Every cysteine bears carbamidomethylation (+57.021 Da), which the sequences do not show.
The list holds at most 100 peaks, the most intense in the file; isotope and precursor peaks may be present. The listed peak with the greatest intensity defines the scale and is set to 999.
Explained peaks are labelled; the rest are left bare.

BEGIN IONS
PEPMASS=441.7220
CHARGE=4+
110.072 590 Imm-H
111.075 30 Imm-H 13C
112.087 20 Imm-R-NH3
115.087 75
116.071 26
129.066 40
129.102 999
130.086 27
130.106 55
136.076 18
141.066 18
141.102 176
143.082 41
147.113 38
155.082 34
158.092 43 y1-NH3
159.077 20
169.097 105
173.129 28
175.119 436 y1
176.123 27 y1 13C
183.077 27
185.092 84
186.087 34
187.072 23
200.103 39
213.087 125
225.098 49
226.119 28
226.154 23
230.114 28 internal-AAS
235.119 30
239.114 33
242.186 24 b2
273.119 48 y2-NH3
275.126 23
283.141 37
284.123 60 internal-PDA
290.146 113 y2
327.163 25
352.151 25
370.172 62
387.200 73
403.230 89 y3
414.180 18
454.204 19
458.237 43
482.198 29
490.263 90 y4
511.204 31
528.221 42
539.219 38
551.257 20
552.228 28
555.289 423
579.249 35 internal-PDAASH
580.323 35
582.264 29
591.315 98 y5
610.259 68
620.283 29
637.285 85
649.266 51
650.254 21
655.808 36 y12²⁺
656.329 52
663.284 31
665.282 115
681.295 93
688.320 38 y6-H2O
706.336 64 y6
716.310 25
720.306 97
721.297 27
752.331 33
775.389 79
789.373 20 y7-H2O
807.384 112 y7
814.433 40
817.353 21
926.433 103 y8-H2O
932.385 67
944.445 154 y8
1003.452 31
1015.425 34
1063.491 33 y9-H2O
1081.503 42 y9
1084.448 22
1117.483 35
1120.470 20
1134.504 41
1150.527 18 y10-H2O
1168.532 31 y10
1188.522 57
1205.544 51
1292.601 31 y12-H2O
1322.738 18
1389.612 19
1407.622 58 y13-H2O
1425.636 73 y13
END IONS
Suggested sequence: IKPDAASHHTDTSIDR
Confidence in the match: 0.99
Also possible: -
Modified residues: none
Calculated mass: 1762.8598 Da
Precursor error: -0.5 ppm
Matched intensity: 36%
From protein: Ribosome biogenesis protein BOP1 homolog (LOC118267906, A0A9R0ETG4)
Protein positions: 146-161
Species: Spodoptera frugiperda
Precursor neutral mass: 1762.859 Da
Residues whose order the peaks leave open: I1-K2

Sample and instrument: Species in the dataset: Spodoptera frugiperda and Trichoplusia ni. Sample conditions: strain: Sf21; material: cells; extract: tryptic peptides, high pH reversed-phase prefractionated; method: MaxQuant Andromeda peak list, HCD FTMS. Protein digestion was performed with trypsin. Multiply charged fragments may be listed at their singly charged m/z, since the data were charge-deconvoluted.